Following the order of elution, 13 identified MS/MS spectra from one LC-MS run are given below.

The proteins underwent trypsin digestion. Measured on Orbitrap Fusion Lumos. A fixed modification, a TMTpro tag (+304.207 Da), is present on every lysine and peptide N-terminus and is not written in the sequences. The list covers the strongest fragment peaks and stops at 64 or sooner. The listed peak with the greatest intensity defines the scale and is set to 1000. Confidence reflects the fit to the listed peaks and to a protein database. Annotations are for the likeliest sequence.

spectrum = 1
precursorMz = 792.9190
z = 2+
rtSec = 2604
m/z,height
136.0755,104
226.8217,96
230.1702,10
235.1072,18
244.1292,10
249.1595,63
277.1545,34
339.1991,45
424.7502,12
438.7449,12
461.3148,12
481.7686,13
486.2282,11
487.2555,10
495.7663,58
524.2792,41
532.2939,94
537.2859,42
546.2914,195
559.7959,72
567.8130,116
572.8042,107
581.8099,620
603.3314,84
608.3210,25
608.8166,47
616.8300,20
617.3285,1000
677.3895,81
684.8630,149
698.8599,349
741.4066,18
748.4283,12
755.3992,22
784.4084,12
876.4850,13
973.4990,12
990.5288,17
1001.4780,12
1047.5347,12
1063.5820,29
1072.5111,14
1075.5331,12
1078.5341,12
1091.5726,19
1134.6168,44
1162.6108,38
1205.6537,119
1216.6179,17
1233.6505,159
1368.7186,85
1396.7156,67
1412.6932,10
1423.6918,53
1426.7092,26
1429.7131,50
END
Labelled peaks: b1 +R at 461.31, b3 +TD at 677.39, b4 +A at 748.43, b5 +Q at 876.49, b6 +N at 990.53, b6 2+ at 495.77, b7 +T at 1091.57, b7 2+ at 546.29, b8 +A at 1162.61, b8 2+ at 581.81, b9 +A at 1233.65, b9 2+ at 617.33, b10 +Y at 1396.72, b10 2+ at 698.86, b11 2+ +I at 755.40, b6-NH3 at 973.50, b6-NH3 2+ at 487.26, b7-H2O 2+ at 537.29, b8-H2O 2+ at 572.80, b9-NH3 at 1216.62, b9-H2O 2+ at 608.32, b9-NH3 2+ at 608.82, a7 at 1063.58, a8 at 1134.62, a9 at 1205.65, a10 at 1368.72, prec-NH3 2+ at 784.41, internal AY at 235.11, internal TAA at 244.13, internal YI-CO at 249.16, internal YI at 277.15, immonium Y at 136.08
Best candidate: RTDAQNTAAYIG
Match probability: 0.99
Alternatives: none

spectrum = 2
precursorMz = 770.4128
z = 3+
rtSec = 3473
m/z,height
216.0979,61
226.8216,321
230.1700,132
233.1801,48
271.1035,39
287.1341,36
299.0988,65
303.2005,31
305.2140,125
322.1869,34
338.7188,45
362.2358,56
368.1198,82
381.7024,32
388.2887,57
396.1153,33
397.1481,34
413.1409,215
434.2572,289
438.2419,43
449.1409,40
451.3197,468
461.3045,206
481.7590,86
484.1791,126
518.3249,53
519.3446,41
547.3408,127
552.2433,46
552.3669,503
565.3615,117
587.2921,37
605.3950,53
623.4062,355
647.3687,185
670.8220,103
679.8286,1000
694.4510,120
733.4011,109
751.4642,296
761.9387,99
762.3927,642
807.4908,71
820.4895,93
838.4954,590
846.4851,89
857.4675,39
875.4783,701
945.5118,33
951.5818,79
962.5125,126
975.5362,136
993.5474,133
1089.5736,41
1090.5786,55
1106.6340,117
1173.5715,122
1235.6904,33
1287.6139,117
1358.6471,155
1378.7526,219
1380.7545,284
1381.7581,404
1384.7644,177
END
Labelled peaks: y1 +K at 451.32, y2 +T at 552.37, y3 +A at 623.41, y5 +GA at 751.46, y6 +S at 838.50, y7 +I at 951.58, b1 +G at 362.24, b2 +V at 461.30, b3 +G at 518.32, b4 +E at 647.37, b5 +D at 762.39, b6 +I at 875.48, b7 +S at 962.51, b10 +D(-18.01)GG at 1173.57, b11 +N at 1287.61, b12 +A at 1358.65, y3-H2O at 605.40, y3-H2O 2+ at 303.20, y4-H2O 2+ at 338.72, y6-H2O at 820.49, b6-H2O at 857.47, internal SGA at 216.10, internal SGAA at 287.13, internal SD(-18.01)GG at 299.10, whole tag at 305.21
Best candidate: GVGEDISD(-18.01)GGNAISGAATK
Match probability: 0.85
Alternatives: other (0.15)

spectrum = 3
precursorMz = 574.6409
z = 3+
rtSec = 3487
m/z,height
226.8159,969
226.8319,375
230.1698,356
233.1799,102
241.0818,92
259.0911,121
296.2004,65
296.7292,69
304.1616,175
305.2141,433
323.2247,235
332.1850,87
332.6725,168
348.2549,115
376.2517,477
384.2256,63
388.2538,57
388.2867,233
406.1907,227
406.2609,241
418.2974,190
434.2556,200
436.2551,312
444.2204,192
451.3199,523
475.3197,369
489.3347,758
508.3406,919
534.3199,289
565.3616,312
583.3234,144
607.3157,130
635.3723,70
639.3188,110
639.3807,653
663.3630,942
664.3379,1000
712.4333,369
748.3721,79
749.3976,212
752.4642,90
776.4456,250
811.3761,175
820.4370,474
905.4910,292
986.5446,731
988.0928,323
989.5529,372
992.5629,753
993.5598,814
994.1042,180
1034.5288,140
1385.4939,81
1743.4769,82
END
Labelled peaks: y1 +K at 451.32, y2 +G at 508.34, y3 +M at 639.38, y4 +L at 752.46, b3 +NMG at 607.32, b4 +G at 664.34, b5 +M(+15.99) at 811.38, whole tag at 305.21
Best candidate: NMGGM(+15.99)ASLMGK isolated at M+1
Match probability: 0.99
Alternatives: none

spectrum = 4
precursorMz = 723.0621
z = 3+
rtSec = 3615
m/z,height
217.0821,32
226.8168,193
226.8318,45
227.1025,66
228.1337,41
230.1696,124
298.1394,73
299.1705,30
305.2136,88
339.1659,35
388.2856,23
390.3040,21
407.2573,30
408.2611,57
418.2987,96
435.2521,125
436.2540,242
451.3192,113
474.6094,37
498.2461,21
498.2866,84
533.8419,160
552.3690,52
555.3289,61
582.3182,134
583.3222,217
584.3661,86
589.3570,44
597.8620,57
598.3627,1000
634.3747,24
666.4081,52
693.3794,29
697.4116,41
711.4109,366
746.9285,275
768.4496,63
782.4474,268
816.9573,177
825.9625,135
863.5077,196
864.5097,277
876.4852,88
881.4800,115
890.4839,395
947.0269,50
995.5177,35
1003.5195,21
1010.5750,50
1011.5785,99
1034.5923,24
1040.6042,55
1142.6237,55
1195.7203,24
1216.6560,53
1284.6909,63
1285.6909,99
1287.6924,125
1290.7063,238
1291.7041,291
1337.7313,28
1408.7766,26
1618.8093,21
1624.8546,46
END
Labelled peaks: b1 +L at 418.30, b3 +SE at 634.37, b4 2+ +K at 533.84, b5 +E at 1195.72, b5 2+ at 598.36, b7 2+ +PE at 711.41, b8 2+ +A at 746.93, b9 2+ +A at 782.45, b10 2+ +S at 825.96, b11 2+ +E at 890.48, b12 2+ +L at 947.03, b5-H2O 2+ at 589.36, b10-H2O 2+ at 816.96, b11-H2O 2+ at 881.48, a1 at 390.30, internal SE at 217.08, internal EP at 227.10, internal LN at 228.13, internal PEA at 298.14, internal LNA at 299.17, whole tag at 305.21
Best candidate: LSEKEPEAASELNAA
Match probability: 0.99
Alternatives: none

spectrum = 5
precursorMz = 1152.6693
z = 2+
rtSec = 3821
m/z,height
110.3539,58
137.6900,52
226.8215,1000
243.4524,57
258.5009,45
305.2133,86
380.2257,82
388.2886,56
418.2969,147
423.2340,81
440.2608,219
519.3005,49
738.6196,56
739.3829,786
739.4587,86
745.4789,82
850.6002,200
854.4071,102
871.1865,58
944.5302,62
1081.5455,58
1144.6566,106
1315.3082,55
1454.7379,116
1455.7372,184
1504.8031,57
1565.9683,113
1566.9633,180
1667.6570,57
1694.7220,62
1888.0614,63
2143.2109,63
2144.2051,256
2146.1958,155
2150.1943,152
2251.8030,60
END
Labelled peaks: y4 at 440.26, y7 +GQN at 739.38, y8 +N(+0.98) at 854.41, y10 +LN at 1081.55, y13 +PYL at 1454.74, b1 +I at 418.30, b2 +K at 850.60, b8 at 1565.97, y4-NH3 at 423.23, whole tag at 305.21, y13 M+1 at 1455.74, b8 M+1 at 1566.96
Best candidate: IKPYLLNN(+0.98)GQNPPAR
Match probability: 0.90
Alternatives: none

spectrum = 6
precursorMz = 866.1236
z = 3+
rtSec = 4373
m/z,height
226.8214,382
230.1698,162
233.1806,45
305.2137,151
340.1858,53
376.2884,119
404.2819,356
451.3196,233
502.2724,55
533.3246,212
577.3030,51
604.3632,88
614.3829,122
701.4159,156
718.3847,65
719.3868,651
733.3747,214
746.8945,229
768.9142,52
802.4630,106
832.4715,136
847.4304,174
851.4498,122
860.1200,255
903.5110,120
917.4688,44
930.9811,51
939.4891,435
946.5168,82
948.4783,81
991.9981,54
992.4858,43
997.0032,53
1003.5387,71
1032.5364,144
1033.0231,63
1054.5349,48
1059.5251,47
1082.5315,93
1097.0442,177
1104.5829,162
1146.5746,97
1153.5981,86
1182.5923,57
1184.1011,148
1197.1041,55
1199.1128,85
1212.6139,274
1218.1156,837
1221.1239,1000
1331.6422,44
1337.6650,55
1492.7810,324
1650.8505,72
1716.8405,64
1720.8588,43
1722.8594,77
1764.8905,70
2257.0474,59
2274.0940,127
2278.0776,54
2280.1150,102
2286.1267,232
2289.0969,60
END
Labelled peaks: y1 +K at 451.32, y2 +Y at 614.38, y3 +S at 701.42, y4 +T at 802.46, y5 +T at 903.51, y6 +E(+21.98) at 1054.53, y7 +V at 1153.60, y7 2+ at 577.30, y10 +PIE at 1492.78, y10 2+ at 746.89, y12 +GT at 1650.85, y13 +N at 1764.89, y14 2+ +L at 939.49, y15 2+ +D at 997.00, y17 2+ +EA at 1097.04, b1 +V at 404.28, b2 +E at 533.32, b3 +A at 604.36, b4 +D at 719.39, b5 +L at 832.47, b6 +N at 946.52, b7 +G at 1003.54, b8 +T at 1104.58, y14-NH3 2+ at 930.98, a1 at 376.29, prec-H2O 3+ at 860.12, internal PIE at 340.19, whole tag at 305.21
Best candidate: VEADLNGTPIEVETTSYK + a sodium ion in place of a proton (+21.982 Da) (site open)
Match probability: 0.90
Alternatives: none

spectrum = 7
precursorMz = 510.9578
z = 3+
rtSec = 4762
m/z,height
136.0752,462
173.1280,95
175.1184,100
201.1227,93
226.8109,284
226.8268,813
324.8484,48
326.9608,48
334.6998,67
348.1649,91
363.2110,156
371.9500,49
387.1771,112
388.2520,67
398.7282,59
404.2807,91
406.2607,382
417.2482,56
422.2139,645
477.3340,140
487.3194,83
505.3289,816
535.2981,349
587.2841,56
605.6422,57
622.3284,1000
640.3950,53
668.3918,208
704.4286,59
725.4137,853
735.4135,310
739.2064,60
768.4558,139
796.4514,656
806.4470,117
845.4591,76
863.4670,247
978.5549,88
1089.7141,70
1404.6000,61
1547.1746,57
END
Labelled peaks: y1 +R at 175.12, y3 +GW(+3.99) at 422.21, y4 +L at 535.30, y5 +S at 622.33, y6 +L at 735.41, y7 +A at 806.45, y8 +G at 863.47, b1 +T at 406.26, b2 +V at 505.33, b3 +Y at 668.39, b4 +G at 725.41, b5 +A at 796.45, y2-NH3 at 348.16, y8-H2O at 845.46, b2-H2O at 487.32, b7-H2O at 978.55, a2 at 477.33, a3 at 640.40, a5 at 768.46, internal LS-CO at 173.13, internal LS at 201.12, immonium Y at 136.08
Best candidate: TVYGALSLGW(+3.99)R
Match probability: 0.90
Alternatives: none

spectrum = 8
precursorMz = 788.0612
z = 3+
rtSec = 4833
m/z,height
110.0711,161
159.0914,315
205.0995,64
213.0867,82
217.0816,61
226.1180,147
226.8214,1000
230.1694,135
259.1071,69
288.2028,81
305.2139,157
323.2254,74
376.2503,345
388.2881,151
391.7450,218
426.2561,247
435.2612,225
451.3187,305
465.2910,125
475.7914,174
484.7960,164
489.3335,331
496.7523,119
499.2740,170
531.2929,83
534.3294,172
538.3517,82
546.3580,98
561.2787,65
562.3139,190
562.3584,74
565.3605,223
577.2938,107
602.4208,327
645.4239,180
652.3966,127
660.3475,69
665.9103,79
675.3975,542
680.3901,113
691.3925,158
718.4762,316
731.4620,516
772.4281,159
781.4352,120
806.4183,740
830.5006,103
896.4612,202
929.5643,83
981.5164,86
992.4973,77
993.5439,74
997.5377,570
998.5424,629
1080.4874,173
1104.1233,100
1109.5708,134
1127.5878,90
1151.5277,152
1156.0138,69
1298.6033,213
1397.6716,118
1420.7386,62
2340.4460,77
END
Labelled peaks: y1 +K at 451.32, y2 +N at 565.36, y3 +N(+0.98) at 680.39, y4 +T at 781.44, y5 +D at 896.46, b1 +A at 376.25, b4 +SVE at 691.39, b5 +D at 806.42, b6 +W at 992.50, immonium W at 159.09, whole tag at 305.21
Best candidate: ASVEDWETMIDTN(+0.98)NK
Match probability: 0.98
Alternatives: none

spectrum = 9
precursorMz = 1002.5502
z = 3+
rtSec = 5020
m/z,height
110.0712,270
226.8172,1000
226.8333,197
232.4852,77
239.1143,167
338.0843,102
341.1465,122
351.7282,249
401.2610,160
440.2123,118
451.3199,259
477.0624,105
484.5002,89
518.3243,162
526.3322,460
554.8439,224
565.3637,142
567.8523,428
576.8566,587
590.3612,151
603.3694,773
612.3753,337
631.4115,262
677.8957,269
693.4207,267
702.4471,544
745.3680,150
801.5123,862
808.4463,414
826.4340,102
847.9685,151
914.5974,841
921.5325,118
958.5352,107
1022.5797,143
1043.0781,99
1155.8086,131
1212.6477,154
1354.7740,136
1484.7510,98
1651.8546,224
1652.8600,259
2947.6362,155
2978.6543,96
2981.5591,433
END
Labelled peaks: y1 +K at 451.32, y2 +N at 565.36, y3 +Q at 693.42, y4 +D at 808.45, y5 +I at 921.53, y6 +T at 1022.58, y7 +W(+3.99) at 1212.65, y12 at 1651.85, y12 2+ at 826.43, b3 +AAA at 518.32, b4 +I at 631.41, b5 +A at 702.45, b6 +V at 801.51, b7 +I at 914.60, b8 2+ +H at 526.33, b9 2+ +T at 576.86, b10 2+ +A at 612.38, b11 +M at 1354.77, b11 2+ at 677.90, b15 2+ at 847.97, b9-H2O 2+ at 567.85, b10-H2O 2+ at 603.37, internal HT at 239.11, internal PAGD at 341.15, internal PAGDV at 440.21, immonium H at 110.07, y12 M+1 at 1652.86
Best candidate: AAAIAVIHTAMPAGDVW(+3.99)TIDQNK
Match probability: 0.90
Alternatives: none

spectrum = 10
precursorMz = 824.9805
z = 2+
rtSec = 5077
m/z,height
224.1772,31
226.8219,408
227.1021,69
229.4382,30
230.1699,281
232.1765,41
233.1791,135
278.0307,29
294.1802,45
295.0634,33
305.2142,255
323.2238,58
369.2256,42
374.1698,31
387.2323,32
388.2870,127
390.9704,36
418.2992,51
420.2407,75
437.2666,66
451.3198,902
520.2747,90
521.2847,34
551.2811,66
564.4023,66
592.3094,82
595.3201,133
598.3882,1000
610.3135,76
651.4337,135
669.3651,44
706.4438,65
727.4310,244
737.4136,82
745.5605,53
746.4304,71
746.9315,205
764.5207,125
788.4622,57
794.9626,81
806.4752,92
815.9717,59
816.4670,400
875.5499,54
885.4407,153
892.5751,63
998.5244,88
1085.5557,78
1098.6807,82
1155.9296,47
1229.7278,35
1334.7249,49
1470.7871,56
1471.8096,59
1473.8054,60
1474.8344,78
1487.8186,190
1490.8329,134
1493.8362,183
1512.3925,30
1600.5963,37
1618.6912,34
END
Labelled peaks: y1 +K at 451.32, y2 +L at 564.40, y3 +S at 651.43, y4 +L at 764.52, y5 +Q at 892.58, y7 +W(+3.99)F at 1229.73, b1 +D at 420.24, b2 +W(+3.99) at 610.31, b4 +FQ at 885.44, b5 +L at 998.52, b6 +S at 1085.56, y5-NH3 at 875.55, b2-H2O at 592.31, prec-H2O 2+ at 815.97, prec-NH3 2+ at 816.47, whole tag at 305.21
Best candidate: DW(+3.99)FQLSLK
Match probability: 0.90
Alternatives: none

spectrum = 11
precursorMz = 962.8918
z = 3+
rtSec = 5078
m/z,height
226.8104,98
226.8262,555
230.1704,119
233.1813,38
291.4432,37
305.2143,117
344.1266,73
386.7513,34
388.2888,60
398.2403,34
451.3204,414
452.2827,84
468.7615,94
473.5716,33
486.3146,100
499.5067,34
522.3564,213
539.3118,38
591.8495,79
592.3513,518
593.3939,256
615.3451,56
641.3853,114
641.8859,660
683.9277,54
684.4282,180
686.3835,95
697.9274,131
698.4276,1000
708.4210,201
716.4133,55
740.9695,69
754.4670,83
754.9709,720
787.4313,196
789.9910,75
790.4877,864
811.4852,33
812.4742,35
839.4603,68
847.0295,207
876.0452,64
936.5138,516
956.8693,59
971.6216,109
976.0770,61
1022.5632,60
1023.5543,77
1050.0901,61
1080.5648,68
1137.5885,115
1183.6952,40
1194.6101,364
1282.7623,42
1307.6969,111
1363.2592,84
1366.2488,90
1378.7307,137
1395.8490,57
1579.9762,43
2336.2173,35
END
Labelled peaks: y1 +K at 451.32, y2 +A at 522.36, y3 +A at 593.39, y4 +D at 708.42, y5 +M at 839.46, y6 +P at 936.51, y6 2+ at 468.76, y7 +S at 1023.55, y8 +G at 1080.56, y9 +G at 1137.59, y10 +G at 1194.61, y11 +L at 1307.70, y12 +A at 1378.73, b2 +SF at 539.31, b3 +K at 971.62, b3 2+ at 486.31, b5 +PD at 1183.70, b5 2+ at 592.35, b6 +V at 1282.76, b6 2+ at 641.89, b7 +I at 1395.85, b7 2+ at 698.43, b8 2+ +I at 754.97, b9 +A at 1579.98, b9 2+ at 790.49, b10 2+ +L at 847.03, b14 2+ at 976.08, internal PMD at 344.13, whole tag at 305.21
Best candidate: SFKPDVIIALGGGSPMDAAK
Match probability: 0.98
Alternatives: none

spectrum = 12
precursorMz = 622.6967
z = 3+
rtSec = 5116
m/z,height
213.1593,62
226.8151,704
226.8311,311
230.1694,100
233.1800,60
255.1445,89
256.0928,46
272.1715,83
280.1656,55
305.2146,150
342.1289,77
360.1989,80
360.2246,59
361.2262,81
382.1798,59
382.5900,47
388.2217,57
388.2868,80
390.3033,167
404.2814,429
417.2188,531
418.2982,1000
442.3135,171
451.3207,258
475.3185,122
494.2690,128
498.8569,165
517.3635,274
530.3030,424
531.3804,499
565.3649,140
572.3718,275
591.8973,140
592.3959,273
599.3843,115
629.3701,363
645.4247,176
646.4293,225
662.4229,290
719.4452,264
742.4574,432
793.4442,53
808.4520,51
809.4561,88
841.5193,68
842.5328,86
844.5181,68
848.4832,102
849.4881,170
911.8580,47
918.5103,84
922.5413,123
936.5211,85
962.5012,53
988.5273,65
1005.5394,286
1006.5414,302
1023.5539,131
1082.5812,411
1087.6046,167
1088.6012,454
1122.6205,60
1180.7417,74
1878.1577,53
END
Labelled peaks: y3 +GQR at 360.20, y4 +G at 417.22, y5 +L at 530.30, y6 +V at 629.37, y7 +L at 742.46, y8 +V at 841.52, b1 +L at 418.30, b2 +L at 531.38, b3 +M at 662.42, b4 +G at 719.45, b5 +E at 848.48, a1 at 390.30, whole tag at 305.21, b5 M+1 at 849.49
Best candidate: LLMGESSVLVLGGQR isolated at M+3
Match probability: 0.99
Alternatives: none

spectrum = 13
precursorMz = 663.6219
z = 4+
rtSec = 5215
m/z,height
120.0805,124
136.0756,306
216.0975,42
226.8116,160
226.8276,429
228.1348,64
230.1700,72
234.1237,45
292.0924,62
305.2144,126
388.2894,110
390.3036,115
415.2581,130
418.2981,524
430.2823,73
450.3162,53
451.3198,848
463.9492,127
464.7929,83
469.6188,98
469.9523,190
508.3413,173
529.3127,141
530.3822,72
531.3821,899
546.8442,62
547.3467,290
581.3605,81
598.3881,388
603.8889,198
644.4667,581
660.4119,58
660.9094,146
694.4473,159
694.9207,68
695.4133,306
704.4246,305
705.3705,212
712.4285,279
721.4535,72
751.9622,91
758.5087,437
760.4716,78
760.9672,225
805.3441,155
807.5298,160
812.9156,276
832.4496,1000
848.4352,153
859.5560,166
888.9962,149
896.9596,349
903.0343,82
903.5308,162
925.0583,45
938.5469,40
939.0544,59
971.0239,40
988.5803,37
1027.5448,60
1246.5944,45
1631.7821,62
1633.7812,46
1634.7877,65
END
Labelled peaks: y1 +K at 451.32, y2 +F at 598.39, y3 +N at 712.43, y5 +LY at 988.58, y10 2+ at 705.37, y12 2+ +SQ at 812.92, y13 2+ +A at 848.44, y14 2+ +P at 896.96, b1 +I at 418.30, b2 +L at 531.38, b3 +I at 644.47, b4 +N at 758.51, b5 +T at 859.56, y2-NH3 at 581.36, a1 at 390.30, internal NT at 216.10, internal IN at 228.13, immonium F at 120.08, immonium Y at 136.08, whole tag at 305.21
Best candidate: ILINTPASQGGIGDLYNFK with a sodium ion in place of a proton (+21.982 Da); the site is not settled
Match probability: 0.90
Alternatives: none